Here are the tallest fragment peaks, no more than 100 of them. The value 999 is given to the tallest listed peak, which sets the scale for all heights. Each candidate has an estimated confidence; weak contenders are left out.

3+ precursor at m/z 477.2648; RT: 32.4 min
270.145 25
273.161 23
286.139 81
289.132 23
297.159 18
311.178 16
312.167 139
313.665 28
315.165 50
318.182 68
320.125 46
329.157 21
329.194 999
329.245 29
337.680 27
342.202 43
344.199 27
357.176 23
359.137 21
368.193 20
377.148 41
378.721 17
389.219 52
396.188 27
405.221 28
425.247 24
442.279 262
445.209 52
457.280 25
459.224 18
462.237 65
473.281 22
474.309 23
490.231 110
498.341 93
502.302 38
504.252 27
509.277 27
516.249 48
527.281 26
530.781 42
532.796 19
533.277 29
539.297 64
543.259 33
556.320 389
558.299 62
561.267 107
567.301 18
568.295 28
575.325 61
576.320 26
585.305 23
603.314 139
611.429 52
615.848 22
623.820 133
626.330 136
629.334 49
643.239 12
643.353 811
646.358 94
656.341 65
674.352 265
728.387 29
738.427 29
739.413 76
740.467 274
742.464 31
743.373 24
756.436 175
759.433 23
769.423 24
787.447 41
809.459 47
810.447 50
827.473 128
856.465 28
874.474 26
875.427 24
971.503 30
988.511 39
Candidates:
1. LGDFGLALSNLPGR, probability 0.99
Molecular formula: C64H104N18O19; Calculated mass: 1428.7725 Da; Error: +0.0 ppm; Share of listed intensity explained: 70%; Bonds covered: 8 of 13; Precursor neutral mass: 1428.773 Da; Residues the ladder does not order: L1-D3, F4-G5, P12-R14
Fragment annotation:
m/z 286.14: b3+
m/z 312.17: y3-NH3+
m/z 313.67: y6-NH3++
m/z 315.17: LSN internal
m/z 318.18: FGL internal
m/z 320.13: GDF internal
m/z 329.19: y3+
m/z 377.15: GDFG internal
m/z 378.72: y7++
m/z 389.22: FGLA internal
m/z 425.25: y4-NH3+
m/z 442.28: y4+
m/z 462.24: a5+
m/z 490.23: b5+
m/z 539.30: y5-NH3+
m/z 556.32: y5+
m/z 585.31: b6-H2O+
m/z 603.31: b6+
m/z 626.33: y6-NH3+
m/z 643.35: y6+
m/z 646.36: a7+
m/z 656.34: b7-H2O+
m/z 674.35: b7+
m/z 738.43: y7-H2O+
m/z 739.41: y7-NH3+
m/z 756.44: y7+
m/z 769.42: b8-H2O+
m/z 809.46: y8-H2O+
m/z 810.45: y8-NH3+
m/z 827.47: y8+
m/z 856.47: b9-H2O+
m/z 874.47: b9+
m/z 988.51: b10+

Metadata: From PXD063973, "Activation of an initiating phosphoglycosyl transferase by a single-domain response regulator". The analysed material came from Myxococcus xanthus DK 1622. Recorded for this sample: strain: DK1622 background; material: cells. Enzyme: trypsin. Recorded with HCD fragmentation (instrument: Orbitrap Exploris 480).